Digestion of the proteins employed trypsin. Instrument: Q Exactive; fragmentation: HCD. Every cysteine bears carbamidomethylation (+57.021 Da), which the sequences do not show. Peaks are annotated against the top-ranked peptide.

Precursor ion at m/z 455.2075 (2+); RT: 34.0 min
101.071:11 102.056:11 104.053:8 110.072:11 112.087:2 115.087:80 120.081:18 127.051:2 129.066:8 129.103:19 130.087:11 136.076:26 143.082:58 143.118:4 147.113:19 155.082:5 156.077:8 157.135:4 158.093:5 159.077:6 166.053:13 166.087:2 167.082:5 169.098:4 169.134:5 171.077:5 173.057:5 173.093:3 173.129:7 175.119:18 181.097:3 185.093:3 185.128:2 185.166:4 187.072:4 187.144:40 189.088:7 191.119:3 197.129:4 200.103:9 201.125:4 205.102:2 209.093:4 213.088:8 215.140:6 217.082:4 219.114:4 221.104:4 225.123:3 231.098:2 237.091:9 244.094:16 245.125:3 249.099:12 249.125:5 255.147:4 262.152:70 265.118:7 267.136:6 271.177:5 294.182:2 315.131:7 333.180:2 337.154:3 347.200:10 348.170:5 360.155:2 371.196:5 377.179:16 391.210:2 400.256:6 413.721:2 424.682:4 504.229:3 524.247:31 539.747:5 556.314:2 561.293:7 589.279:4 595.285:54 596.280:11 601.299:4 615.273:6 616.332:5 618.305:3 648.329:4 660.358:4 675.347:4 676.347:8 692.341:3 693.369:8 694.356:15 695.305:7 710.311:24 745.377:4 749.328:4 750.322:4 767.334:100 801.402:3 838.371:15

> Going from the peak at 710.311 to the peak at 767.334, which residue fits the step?
The peaks are 57.023 apart, matching glycine (G) with residue mass 57.021.

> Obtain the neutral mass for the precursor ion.
908.400 Da, found by subtracting 1.00728 from the m/z and multiplying the difference by 2.

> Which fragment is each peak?
101.07 → int. AG-CO
112.09 → imm(R-NH3)
115.09 → a2
120.08 → imm(F)
129.07 → int. AG
143.08 → b2
158.09 → y1-NH3
159.08 → int. DA-CO
173.06 → int. GD
175.12 → y1
187.07 → int. DA
191.12 → int. AF-CO
200.10 → b3
219.11 → int. AF
244.09 → int. AGD
245.13 → y2-NH3
262.15 → y2
315.13 → b4
360.16 → y3-NH3
377.18 → y3
524.25 → y4
595.29 → y5
710.31 → y6
749.33 → y7-H2O
767.33 → y7
838.37 → y8

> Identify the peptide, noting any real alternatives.
AAGDAFDSR
How sure: confident

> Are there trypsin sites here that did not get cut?
Missed cleavages: none.